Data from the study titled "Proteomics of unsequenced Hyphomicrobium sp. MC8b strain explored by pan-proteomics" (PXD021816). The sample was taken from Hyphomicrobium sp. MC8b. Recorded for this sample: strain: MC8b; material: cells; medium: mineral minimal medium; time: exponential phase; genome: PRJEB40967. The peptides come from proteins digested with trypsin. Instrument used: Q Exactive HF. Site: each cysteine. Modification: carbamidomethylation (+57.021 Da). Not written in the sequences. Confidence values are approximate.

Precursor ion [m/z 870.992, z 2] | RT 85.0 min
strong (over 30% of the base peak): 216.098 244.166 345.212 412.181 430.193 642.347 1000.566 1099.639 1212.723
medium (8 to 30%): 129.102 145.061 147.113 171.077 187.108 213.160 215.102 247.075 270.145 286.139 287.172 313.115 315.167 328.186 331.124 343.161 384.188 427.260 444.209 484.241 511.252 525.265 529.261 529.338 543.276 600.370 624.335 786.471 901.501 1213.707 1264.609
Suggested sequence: SGAVDVLVVDSVAALTPK (almost certain)
PTMs: none | Chemical formula: C77H133N19O26 | Share of listed intensity explained: 77% | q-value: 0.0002 | Protein match: Protein RecA (recA, A0A1I7N369) | Observed mass: 1739.969 Da
Interpreted peaks:
- y1-H2O, 129.10
- b2, 145.06
- y1, 147.11
- int. SV, 187.11
- int. VL, 213.16
- int. VD, 215.10
- b3, 216.10
- y2, 244.17
- int. AVD, 286.14
- a4, 287.17
- b4, 315.17
- y3-NH3, 328.19
- int. GAVD, 343.16
- y3, 345.21
- b5-H2O, 412.18
- b5, 430.19
- b6-H2O, 511.25
- b6, 529.26
- y5, 529.34
- y6, 600.37
- b7-H2O, 624.34
- b7, 642.35
- y8, 786.47
- y9, 901.50
- y10, 1000.57
- y11, 1099.64
- y12, 1212.72